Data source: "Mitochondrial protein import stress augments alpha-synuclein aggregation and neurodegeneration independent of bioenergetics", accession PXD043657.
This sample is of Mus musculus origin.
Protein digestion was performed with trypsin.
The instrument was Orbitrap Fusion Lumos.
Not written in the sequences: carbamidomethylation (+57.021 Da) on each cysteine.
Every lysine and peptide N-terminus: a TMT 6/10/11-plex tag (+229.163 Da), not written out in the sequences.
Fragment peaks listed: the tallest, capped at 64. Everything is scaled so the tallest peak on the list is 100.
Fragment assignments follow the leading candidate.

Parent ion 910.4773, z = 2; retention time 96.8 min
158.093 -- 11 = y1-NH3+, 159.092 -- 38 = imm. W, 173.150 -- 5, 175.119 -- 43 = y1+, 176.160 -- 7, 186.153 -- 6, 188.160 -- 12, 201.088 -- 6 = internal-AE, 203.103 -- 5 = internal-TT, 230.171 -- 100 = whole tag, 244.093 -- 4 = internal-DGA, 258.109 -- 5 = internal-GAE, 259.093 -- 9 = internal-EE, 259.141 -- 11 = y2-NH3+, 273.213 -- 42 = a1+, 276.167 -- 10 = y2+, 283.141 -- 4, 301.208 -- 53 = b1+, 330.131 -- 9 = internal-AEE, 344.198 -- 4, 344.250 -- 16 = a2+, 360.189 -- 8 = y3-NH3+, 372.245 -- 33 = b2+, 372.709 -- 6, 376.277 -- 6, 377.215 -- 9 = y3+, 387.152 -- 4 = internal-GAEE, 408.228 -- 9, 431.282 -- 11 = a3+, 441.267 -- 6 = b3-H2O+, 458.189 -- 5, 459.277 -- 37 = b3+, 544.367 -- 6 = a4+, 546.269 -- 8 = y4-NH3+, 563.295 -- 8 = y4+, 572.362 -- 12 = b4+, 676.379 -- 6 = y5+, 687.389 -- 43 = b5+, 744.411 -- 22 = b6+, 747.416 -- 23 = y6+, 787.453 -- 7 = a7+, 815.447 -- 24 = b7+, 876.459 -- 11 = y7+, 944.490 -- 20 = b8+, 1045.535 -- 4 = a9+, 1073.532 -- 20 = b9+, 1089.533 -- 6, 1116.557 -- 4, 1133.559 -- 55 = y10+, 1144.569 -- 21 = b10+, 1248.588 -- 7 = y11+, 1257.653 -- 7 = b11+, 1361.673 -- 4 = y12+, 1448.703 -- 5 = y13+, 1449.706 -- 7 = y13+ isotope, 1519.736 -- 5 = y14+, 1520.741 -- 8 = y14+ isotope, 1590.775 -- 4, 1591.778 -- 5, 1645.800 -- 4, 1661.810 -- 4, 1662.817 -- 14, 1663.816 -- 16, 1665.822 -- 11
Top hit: AASLDGAEEALWTTR, near certain
PTMs: only the fixed ones
Molecular formula: C76[13C]4H127N20[15N]O27
Monoisotopic mass: 1818.9315 Da
Mass error: +4.7 ppm
Bond coverage: 14 of 14
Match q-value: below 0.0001
Source protein: Long-chain-fatty-acid--CoA ligase ACSBG1 (Acsbg1, Q99PU5)
Precursor neutral mass: 1818.940 Da